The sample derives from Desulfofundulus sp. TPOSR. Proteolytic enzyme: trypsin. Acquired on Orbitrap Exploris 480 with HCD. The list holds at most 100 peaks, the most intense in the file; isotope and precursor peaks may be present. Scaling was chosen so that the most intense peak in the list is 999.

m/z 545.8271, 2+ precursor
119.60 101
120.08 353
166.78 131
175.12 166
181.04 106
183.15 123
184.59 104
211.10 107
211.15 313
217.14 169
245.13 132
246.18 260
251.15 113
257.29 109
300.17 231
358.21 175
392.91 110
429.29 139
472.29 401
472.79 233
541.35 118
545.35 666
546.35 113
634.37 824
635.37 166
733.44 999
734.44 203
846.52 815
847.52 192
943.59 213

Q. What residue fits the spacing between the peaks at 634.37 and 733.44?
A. Between the peaks lies a gap of 99.07, matching valine (V), for which the residue mass is 99.07.

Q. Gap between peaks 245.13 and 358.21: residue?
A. The two peaks differ by 113.08; this matches leucine or isoleucine (L/I), residue mass 113.08.

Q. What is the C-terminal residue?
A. R, arginine.

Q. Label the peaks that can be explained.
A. 175.12 [y1+] | 634.37 [y5+] | 733.44 [y6+] | 846.52 [y7+] | 943.59 [y8+] | 472.29 [y8++] | 245.13 [b2+] | 358.21 [b3+] | 217.14 [a2+] | 183.15 [int PL-CO] | 211.15 [int PL] | 120.08 [imm. F] | 472.79 [y8++ M+1] | 635.37 [y5+ M+1] | 734.44 [y6+ M+1] | 847.52 [y7+ M+1]

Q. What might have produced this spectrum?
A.
  FPLVAQIFR (secure, 99%)

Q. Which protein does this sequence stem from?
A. ABC transporter ATP-binding protein (SAMN02745219_03426, A0A1M6MGD6, Desulfofundulus thermosubterraneus), residues 238 to 246.

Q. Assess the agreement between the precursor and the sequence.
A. Theoretical m/z = 545.8240, thus error = +5.6 ppm.